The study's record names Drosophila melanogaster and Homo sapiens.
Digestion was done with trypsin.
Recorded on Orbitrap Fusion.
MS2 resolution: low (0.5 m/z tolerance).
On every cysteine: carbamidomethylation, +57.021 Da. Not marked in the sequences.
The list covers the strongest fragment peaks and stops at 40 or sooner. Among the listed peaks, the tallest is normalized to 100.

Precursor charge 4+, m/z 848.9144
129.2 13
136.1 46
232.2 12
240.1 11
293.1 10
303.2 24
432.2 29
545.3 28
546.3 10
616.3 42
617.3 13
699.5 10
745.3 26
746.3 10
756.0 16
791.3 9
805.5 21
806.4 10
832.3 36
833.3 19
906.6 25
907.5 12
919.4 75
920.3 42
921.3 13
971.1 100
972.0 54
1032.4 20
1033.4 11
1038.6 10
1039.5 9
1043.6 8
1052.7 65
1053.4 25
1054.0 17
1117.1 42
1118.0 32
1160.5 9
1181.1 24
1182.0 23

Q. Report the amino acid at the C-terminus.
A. R (arginine).

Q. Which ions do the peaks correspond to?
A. 232.2 y2 | 303.2 y3 | 432.2 y4 | 545.3 y5 | 616.3 y6 | 745.3 y7 | 832.3 y8 | 919.4 y9 | 1032.4 y10 | 1160.5 y11 | 791.3 b7 | 699.5 b12(2+) | 756.0 b13(2+) | 805.5 b14(2+) | 906.6 b16(2+) | 971.1 b17(2+) | 1052.7 b18(2+) | 1117.1 b19(2+) | 1181.1 b20(2+) | 1043.6 b18-H2O(2+) | 136.1 immonium Y | 546.3 y5 isotope | 617.3 y6 isotope | 746.3 y7 isotope | 833.3 y8 isotope | 920.3 y9 isotope | 1033.4 y10 isotope

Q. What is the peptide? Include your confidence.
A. KATVEDFPLCVHLVSDEYEQLSSEALEAGR
P(correct): 99%
Lower-ranked matches: none close